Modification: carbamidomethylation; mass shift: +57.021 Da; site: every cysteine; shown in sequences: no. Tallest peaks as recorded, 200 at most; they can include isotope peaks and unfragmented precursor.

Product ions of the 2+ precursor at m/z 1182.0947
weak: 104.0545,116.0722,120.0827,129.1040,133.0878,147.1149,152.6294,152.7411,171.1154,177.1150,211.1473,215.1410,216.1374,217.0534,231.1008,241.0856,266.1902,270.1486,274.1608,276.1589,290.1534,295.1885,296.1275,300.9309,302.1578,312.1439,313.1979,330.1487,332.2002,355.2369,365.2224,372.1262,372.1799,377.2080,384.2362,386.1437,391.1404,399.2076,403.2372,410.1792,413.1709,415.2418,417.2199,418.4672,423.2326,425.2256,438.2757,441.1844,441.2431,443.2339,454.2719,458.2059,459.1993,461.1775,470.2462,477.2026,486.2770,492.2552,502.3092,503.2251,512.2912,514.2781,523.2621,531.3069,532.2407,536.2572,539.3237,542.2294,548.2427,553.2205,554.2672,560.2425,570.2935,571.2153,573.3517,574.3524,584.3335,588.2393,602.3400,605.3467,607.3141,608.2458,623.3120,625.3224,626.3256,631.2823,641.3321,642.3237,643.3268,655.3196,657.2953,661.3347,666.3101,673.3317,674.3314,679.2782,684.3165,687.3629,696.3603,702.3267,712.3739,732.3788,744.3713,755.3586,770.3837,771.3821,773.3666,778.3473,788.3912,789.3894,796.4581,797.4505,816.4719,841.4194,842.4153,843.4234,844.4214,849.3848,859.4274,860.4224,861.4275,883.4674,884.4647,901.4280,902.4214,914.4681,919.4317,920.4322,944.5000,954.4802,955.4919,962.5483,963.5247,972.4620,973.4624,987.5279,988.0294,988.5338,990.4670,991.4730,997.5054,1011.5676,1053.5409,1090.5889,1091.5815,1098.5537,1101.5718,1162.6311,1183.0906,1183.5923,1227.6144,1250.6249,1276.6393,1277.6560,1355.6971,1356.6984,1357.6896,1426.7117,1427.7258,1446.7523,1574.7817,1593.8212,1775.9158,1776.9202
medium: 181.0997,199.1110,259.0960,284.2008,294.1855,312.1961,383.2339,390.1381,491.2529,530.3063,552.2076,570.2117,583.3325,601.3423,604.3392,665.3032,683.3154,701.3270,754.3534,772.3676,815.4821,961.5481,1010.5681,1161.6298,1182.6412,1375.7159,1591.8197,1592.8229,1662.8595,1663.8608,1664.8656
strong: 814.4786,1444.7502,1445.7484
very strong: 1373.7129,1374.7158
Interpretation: EEMPTIAFAPDAEFPIINTEK 0.99
Mods: none; Matched intensity: 68%; Bonds covered: 16 of 20; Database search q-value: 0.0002; Measured neutral mass: 2362.175 Da; Order not shown by the fragments: P4-T5, P10-D11, P15-I16
What each peak is: y12 = 1373.7129, y12 isotope = 1374.7158, y7 = 814.4786, y13 = 1444.7502, y13 isotope = 1445.7484, y15 isotope = 1663.8608, y14 = 1591.8197, y15 = 1662.8595, int. PTIA = 383.2339, y14 isotope = 1592.8229, y4 = 491.2529, int. PTI-H2O = 294.1855, y7 isotope = 815.4821, b2 = 259.0960, y12 2nd isotope = 1375.7159, int. PT-H2O = 181.0997, y8 = 961.5481, b6-H2O = 683.3154, y5 = 604.3392, int. PTI = 312.1961, int. PT = 199.1110, b7 = 772.3676, b3 = 390.1381, b6 = 701.3270, y10 = 1161.6298, int. PTIAFA = 601.3423, b7-H2O = 754.3534, int. PTIAF = 530.3063, y15 2nd isotope = 1664.8656, y8 isotope = 962.5483, y13 2nd isotope = 1446.7523, b8 = 919.4317, y18++ isotope = 988.0294, y14 2nd isotope = 1593.8212, int. PT-CO = 171.1154, b8-H2O = 901.4280, b9 = 990.4670, b6-H2O isotope = 684.3165, y10 isotope = 1162.6311, b9-H2O = 972.4620, a5 = 560.2425, b5 = 588.2393, y12-NH3 = 1356.6984, y3 = 377.2080, y18++ = 987.5279, b3-H2O = 372.1262, y9 = 1090.5889, a6 = 673.3317, b7 isotope = 773.3666, b9 isotope = 991.4730, b6 isotope = 702.3267, y7-NH3 = 797.4505, b7-H2O isotope = 755.3586, y5 isotope = 605.3467, y18++ 2nd isotope = 988.5338, y4 isotope = 492.2552, b2-H2O = 241.0856, imm. F = 120.0827, imm. M = 104.0545, a7 = 744.3713, b8 isotope = 920.4322, int. PTIAFA isotope = 602.3400, int. PTIA isotope = 384.2362, y12++ = 687.3629, int. PDAE = 413.1709, b9-H2O isotope = 973.4624, int. PTI-H2O isotope = 295.1885, y12-H2O = 1355.6971, int. PTI isotope = 313.1979, int. PI = 211.1473, int. PIIN = 438.2757, int. PTIAF isotope = 531.3069, int. PDAEFP = 657.2953, int. IAFA = 403.2372, y1 = 147.1149, int. IAF = 332.2002, a2 = 231.1008, y13-NH3 = 1427.7258, int. EMPT = 459.1993, y2 = 276.1589, b3 isotope = 391.1404, int. PIINT = 539.3237, a6 isotope = 674.3314, y1-H2O = 129.1040, int. TI = 215.1410, y14-NH3 = 1574.7817, int. AFA = 290.1534

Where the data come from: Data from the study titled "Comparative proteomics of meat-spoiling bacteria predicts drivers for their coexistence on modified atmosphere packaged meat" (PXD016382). Sample details: material: bacterial cells; medium: meat simulation medium; time: exponential growth phase. Peptides were produced with trypsin as the protease. MS2 spectra: HCD, acquired on Q Exactive HF-X.